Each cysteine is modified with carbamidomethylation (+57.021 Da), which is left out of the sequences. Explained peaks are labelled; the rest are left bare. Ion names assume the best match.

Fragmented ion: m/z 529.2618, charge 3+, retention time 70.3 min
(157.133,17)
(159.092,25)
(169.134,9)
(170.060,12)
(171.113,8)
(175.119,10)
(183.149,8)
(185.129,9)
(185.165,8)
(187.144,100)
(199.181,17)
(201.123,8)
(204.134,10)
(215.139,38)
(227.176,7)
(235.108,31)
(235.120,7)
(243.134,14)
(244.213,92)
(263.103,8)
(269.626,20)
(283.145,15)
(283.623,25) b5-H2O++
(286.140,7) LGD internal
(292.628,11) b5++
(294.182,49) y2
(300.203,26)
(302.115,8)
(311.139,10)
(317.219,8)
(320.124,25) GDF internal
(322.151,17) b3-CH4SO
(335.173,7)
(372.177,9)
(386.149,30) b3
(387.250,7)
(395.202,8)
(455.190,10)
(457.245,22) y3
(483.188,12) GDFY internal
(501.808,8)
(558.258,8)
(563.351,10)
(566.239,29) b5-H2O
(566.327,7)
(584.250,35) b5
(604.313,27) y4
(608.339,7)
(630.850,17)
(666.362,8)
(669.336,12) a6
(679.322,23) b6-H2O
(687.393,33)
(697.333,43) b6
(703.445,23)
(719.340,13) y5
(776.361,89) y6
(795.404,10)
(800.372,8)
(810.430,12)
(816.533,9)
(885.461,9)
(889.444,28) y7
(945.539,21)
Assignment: TM(ox)HPTLLGDFYFK
How sure: high, 99%
PTMs: oxidation on M2 | Theoretical neutral mass: 1584.7647 Da | Precursor error: -0.7 ppm | Share of listed intensity explained: 40% | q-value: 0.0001 | From protein: Deoxyhypusine synthase, putative (EHI_006030, C4M2N7) | Neutral mass: 1584.764 Da

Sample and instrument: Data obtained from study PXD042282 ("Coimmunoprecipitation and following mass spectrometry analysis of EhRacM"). Sampled organism(s): Entamoeba histolytica HM-1:IMSS. Experimental condition: strain: HM-1:IMSS; material: trophozoites; genotype: empty vector (pEhEx-HA mock); treatment: DSP crosslinking; medium: BIS medium; extract: anti-HA co-immunoprecipitation eluate. The protease used was trypsin. The data come from Orbitrap Fusion Lumos.